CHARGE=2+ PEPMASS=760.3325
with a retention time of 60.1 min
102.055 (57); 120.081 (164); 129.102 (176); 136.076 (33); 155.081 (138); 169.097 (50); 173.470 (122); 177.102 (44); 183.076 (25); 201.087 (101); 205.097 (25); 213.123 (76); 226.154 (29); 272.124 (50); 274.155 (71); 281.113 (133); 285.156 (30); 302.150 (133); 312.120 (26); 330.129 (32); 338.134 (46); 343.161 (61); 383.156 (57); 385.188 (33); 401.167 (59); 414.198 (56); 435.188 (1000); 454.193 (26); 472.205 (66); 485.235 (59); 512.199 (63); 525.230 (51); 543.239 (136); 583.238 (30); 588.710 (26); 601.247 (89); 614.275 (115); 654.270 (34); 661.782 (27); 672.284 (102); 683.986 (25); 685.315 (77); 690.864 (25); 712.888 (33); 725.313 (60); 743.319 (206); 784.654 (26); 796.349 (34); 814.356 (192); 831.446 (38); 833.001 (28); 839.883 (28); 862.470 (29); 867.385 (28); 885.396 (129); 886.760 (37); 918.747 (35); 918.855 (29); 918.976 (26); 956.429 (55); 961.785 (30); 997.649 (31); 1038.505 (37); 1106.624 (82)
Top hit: EAEAEAAAAAAEPGFD
Probability correct: 99%
Modifications: none
Molecular formula: C64H94N16O27
Intensity explained: 64%
Backbone bonds with an ion: 12 of 15
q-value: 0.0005
From protein: E3 ubiquitin-protein ligase RNF19B (RNF19B, Q6ZMZ0)
Protein positions: 87-102
Matched peaks: 102.06 a1, 120.08 F immonium, 155.08 int PG, 177.10 int GF-CO, 183.08 b2-H2O, 201.09 b2, 205.10 int GF, 272.12 int AEA, 281.11 y2, 285.16 int AAAA, 302.15 int PGF, 312.12 b3-H2O, 330.13 b3, 338.13 y3, 343.16 int AEAA, 383.16 b4-H2O, 401.17 b4, 435.19 y4, 512.20 b5-H2O, 583.24 b6-H2O, 601.25 b6, 654.27 b7-H2O, 672.28 b7, 725.31 b8-H2O, 743.32 b8, 796.35 b9-H2O, 814.36 b9, 867.39 b10-H2O, 885.40 b10, 956.43 b11

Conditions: Sampled organism(s): Homo sapiens. Cells lysed, HLA-DQ purified with anti-DQ antibody (SPV-L3), peptides eluted with acetic acid, RP-HPLC fractionated, concatenated fractions analysed by nanoLC on Orbitrap Fusion, data-dependent acquisition. Conditions of this sample: material: B lymphoblastoid cells (EBV-transformed), HLA-DQ8 immunopurified peptides; extract: anti-HLA-DQ immunoaffinity, acid elution. Protease: none. The instrument used was Orbitrap Fusion.